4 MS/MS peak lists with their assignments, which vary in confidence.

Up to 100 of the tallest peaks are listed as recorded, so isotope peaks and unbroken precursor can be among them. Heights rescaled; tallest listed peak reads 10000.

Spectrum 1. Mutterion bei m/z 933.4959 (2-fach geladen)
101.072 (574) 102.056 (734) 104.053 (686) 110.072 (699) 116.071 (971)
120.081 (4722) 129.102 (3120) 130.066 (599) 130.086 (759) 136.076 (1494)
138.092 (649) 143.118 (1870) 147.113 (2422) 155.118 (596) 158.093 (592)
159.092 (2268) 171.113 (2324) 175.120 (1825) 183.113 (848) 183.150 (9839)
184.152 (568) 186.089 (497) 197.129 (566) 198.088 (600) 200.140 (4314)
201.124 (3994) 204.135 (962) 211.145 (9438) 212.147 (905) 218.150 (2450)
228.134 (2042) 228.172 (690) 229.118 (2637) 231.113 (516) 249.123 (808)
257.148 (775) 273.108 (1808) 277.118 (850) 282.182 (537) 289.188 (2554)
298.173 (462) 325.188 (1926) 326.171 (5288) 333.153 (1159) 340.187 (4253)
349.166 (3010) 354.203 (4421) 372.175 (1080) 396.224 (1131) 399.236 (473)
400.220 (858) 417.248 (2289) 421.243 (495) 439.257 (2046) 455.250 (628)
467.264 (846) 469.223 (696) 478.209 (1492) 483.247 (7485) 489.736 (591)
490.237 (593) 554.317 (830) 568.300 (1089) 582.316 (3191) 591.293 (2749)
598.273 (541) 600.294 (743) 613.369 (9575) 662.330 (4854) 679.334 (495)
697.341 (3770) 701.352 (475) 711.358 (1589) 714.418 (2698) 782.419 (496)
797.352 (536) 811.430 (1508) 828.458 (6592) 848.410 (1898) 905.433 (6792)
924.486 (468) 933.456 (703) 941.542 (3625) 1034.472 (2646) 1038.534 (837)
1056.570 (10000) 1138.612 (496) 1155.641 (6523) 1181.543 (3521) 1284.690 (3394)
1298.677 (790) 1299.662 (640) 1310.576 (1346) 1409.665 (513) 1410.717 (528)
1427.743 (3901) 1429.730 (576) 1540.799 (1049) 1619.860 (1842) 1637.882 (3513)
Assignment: DLPLE[Methyl]EVDINTPVQAAK, probability 85%; or DLPLEE[Methyl]VDINTPVQAAK, probability 5%
Same sequence; the site is what is uncertain.
Fragment annotation, assuming the first:
- y10, 1056.570
- internal LP-CO, 183.150
- y6, 613.369
- internal LP, 211.145
- internal PLE[Methyl]E, 483.247
- y8, 828.458
- y11, 1155.641
- b3, 326.171
- internal PLE[Methyl], 354.203
- y2-H2O, 200.140
- a2, 201.124
- y13, 1427.743
- internal PLE[Methyl]EVD, 697.341
- y9, 941.542
- y15, 1637.882
- y12, 1284.690
- b5, 582.316
- y1-H2O, 129.102
- y7, 714.418
- b2, 229.118
- y3, 289.188
- y2, 218.150
- y1, 147.113
- y4, 417.248
- b4, 439.257
- internal IN, 228.134
- internal PVQ, 325.188
- y15-H2O, 1619.860
- internal E[Methyl]E, 273.108
- b6, 711.358
- y8-NH3, 811.430
- internal PVQA, 396.224
- internal E[Methyl]EV, 372.175
- internal LP iso1, 212.147
- y4-NH3, 400.220
- internal PVQAA, 467.264
- b9, 1038.534
- a5, 554.317
- y1-NH3, 130.086
- immonium E, 102.056
- immonium Q, 101.072
- internal LP-CO iso1, 184.152
- internal PV, 197.129
- y13-NH3, 1410.717
- y11-NH3, 1138.612
- b4-H2O, 421.243
- y4-H2O, 399.236
- p-H2O^2, 924.486
- a3, 298.173

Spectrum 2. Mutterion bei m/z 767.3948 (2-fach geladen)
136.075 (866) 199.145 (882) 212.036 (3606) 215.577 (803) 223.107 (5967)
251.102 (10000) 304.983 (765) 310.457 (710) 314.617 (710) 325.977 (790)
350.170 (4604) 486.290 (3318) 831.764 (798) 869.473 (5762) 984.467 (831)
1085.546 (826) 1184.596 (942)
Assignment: SYVVTDPANTPLEK, probability 90%
Fragment annotation:
- b2, 251.102
- a2, 223.107
- y8, 869.473
- b3, 350.170
- y4, 486.290
- internal VV, 199.145
- immonium Y, 136.075
- y10, 1085.546

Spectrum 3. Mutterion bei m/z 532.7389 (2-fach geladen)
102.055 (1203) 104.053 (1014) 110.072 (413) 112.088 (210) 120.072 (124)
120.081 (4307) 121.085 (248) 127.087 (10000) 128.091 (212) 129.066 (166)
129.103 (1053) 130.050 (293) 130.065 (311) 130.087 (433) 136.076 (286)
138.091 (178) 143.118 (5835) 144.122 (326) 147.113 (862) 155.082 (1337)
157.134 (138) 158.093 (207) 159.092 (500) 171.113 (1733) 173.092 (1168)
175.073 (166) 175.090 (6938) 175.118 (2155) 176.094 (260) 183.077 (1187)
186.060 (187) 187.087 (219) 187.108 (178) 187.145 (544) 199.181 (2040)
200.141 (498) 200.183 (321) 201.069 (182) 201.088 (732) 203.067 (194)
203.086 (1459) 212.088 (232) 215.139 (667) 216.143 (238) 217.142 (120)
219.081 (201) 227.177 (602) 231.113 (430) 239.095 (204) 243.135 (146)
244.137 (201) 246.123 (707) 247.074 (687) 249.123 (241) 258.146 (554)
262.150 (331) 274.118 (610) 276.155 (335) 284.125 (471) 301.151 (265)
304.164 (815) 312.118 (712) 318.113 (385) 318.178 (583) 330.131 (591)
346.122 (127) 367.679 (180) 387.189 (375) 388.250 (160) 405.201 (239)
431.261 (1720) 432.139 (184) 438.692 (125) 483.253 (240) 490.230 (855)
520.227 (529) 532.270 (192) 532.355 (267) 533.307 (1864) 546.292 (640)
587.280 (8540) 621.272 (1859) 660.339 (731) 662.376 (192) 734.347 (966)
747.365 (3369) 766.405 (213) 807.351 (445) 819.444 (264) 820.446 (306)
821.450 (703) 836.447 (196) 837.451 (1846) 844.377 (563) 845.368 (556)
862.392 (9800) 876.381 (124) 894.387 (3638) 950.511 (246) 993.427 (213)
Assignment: AMDSNDLE[Methyl]R, probability 90%
Fragment annotation:
- y7, 862.392
- a2, 175.090
- y6, 747.365
- y1, 175.118
- y3, 431.261
- b2, 203.086
- immonium M, 104.053
- y5, 660.339
- y4, 546.292
- y2, 318.178
- y7-H2O, 844.377
- y7-NH3, 845.368
- b3, 318.113
- y2-NH3, 301.151
- a2 iso1, 176.094
- y8, 993.427
- immonium R-NH3, 112.088
- y1-NH3, 158.093
- internal DSND, 432.139

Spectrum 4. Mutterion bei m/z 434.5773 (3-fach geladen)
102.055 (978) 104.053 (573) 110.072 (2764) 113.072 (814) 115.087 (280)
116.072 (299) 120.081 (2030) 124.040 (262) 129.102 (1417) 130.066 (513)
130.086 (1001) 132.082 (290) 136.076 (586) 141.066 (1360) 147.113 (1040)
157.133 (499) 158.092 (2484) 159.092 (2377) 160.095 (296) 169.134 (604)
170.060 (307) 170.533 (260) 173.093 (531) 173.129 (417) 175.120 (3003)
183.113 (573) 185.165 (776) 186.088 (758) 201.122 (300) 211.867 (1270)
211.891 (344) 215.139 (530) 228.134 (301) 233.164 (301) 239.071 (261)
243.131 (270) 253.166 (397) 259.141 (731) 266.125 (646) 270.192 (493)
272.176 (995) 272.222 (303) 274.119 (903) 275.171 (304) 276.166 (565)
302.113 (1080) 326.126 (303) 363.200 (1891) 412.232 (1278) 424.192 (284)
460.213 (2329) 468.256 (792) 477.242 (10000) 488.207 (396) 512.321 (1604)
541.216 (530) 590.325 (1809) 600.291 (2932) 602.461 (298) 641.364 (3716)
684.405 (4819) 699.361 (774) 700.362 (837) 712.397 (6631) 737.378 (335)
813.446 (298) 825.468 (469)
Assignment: unknown

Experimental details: The analysed material came from Bacillus subtilis subsp. subtilis str. 168. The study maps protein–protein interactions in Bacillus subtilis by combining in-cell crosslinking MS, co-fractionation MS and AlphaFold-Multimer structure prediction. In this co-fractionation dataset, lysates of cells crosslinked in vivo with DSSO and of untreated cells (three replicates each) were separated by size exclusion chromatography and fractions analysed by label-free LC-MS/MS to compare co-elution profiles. The proteins had been digested by trypsin. The measurements were made on Q Exactive.